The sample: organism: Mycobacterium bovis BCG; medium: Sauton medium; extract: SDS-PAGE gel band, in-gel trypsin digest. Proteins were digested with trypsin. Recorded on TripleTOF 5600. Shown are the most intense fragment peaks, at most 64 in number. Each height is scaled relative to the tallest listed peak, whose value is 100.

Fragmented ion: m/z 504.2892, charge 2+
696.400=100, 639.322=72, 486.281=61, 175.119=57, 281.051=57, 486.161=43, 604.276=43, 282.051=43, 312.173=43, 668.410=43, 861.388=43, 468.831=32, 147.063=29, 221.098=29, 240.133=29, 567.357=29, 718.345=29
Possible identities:
- LVRPTEHR	98%
Calculated mass: 1006.5672 Da
Precursor error: -3.3 ppm
Bond coverage: 4 of 7
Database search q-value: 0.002
Observed mass: 1006.564 Da
Identified fragments: 175.119 y1, 312.173 y2, 639.322 y5, 567.357 b5, 696.400 b6, 668.410 a6